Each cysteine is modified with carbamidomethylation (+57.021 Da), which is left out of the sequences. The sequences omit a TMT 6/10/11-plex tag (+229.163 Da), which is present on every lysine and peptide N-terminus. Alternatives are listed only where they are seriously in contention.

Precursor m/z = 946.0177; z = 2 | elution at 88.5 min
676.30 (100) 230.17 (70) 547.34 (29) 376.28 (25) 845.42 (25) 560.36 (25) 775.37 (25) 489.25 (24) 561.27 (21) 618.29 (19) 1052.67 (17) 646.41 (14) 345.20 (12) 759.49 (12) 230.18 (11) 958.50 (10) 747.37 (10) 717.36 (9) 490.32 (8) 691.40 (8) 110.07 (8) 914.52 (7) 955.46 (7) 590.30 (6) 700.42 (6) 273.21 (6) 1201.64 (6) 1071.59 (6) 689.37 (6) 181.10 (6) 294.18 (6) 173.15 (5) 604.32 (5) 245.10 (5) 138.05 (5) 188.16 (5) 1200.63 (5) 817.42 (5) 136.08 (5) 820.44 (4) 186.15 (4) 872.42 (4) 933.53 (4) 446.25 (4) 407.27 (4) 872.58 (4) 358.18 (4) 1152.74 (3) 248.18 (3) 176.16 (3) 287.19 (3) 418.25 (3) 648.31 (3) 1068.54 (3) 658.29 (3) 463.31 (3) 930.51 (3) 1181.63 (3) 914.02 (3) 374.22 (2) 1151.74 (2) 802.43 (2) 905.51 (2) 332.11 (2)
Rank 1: GSDEVQILEMPSK
Conf.: 0.99
Calculated monoisotopic mass: 1890.0174 Da; Explained intensity: 41%; Source protein: Guanine nucleotide-binding protein subunit beta-like protein 1 (GNB1L, Q9BYB4); Protein positions: 136-148; Protein's organism: Homo sapiens; Order taken from the database: none
Fragment assignments: 230.17 [cleaved tag] | 376.28 [y_1] | 845.42 [b_6] | 560.36 [y_3] | 489.25 [b_3] | 618.29 [b_4] | 958.50 [b_7] | 717.36 [b_5] | 691.40 [y_4] | 590.30 [a_4] | 1201.64 [b_9 isotope] | 1071.59 [b_8] | 689.37 [a_5] | 1200.63 [b_9] | 817.42 [a_6] | 820.44 [y_5] | 933.53 [y_6] | 287.19 [b_1] | 463.31 [y_2] | 930.51 [a_7] | 374.22 [b_2] | 802.43 [y_5-H2O] | 332.11 [SDE internal]

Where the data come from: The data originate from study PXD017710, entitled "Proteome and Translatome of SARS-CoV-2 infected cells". Sample species: Homo sapiens. Human cells were infected with SARS-CoV-2 and their proteome and translatome were profiled at 2, 6, 10 and 24 hours after infection. Samples were multiplexed with TMT labelling, with a bridge channel of control sample, and the pooled multiplex was fractionated by high-pH reversed-phase chromatography. Recorded for this sample: run type: fraction series; material: cells; fraction: 3. Protein digestion was performed with trypsin. Peptides were fragmented with HCD and the spectra were recorded on Q Exactive HF.